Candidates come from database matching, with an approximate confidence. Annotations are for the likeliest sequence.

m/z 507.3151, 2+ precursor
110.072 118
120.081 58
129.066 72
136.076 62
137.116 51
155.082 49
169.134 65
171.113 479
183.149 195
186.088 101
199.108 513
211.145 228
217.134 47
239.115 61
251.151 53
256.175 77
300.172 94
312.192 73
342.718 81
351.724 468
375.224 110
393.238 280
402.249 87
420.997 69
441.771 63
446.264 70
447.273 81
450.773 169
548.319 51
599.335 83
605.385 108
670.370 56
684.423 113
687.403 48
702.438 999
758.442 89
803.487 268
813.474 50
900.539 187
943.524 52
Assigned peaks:
y2 +TK[Label:13C(6)15N(2)] 256.18
y3 +H 393.24
y5 +VI 605.39
y6 +P 702.44
y6^2 351.72
y7 +T 803.49
y7^2 402.25
y8 +P 900.54
y8^2 450.77
b2 +IP 211.15
b3 +T 312.19
y1-H2O 137.12
y3-H2O 375.22
y6-H2O 684.42
y6-H2O^2 342.72
y8-H2O^2 441.77
a2 183.15
int(PT-CO) 171.11
int(PT) 199.11
int(HT) 239.12
int(IH) 251.15
int(PVIH) 447.27
int(PVIHT) 548.32
imm(H) 110.07
Possible sequences: {"IPTPVIHTK[Label:13C(6)15N(2)]": 0.99}
Mods: a heavy SILAC label on K9
Precursor mass error: -0.4 ppm
Cleavages seen: 6 of 8
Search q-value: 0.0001
From protein: Creatine kinase U-type, mitochondrial (CKMT1A, P12532)
Protein positions: 408-416
Species: Homo sapiens
Measured neutral mass: 1012.616 Da
Order not shown by the fragments: V5-I6, T8-K9

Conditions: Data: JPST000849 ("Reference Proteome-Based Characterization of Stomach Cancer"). Sample: Homo sapiens. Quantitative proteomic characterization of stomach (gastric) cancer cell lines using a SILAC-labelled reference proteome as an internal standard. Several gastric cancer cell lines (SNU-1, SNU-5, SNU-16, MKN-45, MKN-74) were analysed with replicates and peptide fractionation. Experimental condition: strain: SNU-1; material: cells; health: stomach cancer; fraction: fraction 7. Digestion enzyme: trypsin. Spectra were acquired by HCD fragmentation; the instrument was Q Exactive.